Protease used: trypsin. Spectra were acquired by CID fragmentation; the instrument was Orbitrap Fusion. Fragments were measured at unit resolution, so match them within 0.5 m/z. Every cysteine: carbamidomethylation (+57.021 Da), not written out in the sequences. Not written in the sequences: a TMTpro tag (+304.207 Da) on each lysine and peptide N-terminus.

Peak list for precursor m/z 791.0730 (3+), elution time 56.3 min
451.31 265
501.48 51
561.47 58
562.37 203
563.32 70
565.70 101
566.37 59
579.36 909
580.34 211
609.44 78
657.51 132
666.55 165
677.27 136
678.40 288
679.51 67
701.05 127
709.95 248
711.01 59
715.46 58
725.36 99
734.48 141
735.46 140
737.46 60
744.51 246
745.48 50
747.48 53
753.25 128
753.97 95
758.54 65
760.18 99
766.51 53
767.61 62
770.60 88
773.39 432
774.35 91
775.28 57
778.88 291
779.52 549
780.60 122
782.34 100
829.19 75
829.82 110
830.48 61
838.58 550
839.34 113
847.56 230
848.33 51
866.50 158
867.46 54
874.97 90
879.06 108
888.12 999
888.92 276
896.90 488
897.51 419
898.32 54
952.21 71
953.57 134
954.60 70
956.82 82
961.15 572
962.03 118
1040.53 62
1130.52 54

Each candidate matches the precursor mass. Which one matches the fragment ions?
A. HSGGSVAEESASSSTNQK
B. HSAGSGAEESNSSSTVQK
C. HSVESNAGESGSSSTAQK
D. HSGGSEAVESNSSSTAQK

HSAGSGAEESNSSSTVQK, choice B. b and y ions matched in the spectrum: 7 for A, 19 for B, 6 for C and 7 for D.

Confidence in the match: confident, 99%
Interpreted peaks: b(16)-H2O++ (888.12), y(2) (579.36), b(17)++ (961.15), b(15)-H2O++ (838.58), y(4) (779.52), b(16)++ (896.90), a(6) (773.39), y(3) (678.40), y(1) (451.31), b(12)++ (709.95), b(13)-H2O++ or b(5) (744.51), b(15)++ (847.56), y(2) isotope (580.34), y(2)-NH3 (562.37), b(11)++ (666.55), y(5) (866.50), y(6) (953.57), b(4) or b(11)-H2O++ (657.51), b(13)++ (753.25), b(12)-H2O++ (701.05), y(4) isotope (780.60), b(9)++ (565.70), b(10)++ (609.44), y(2)-NH3 isotope (563.32), y(6) isotope (954.60), y(3) isotope (679.51), y(7) (1040.53), b(9) (1130.52), y(5) isotope (867.46)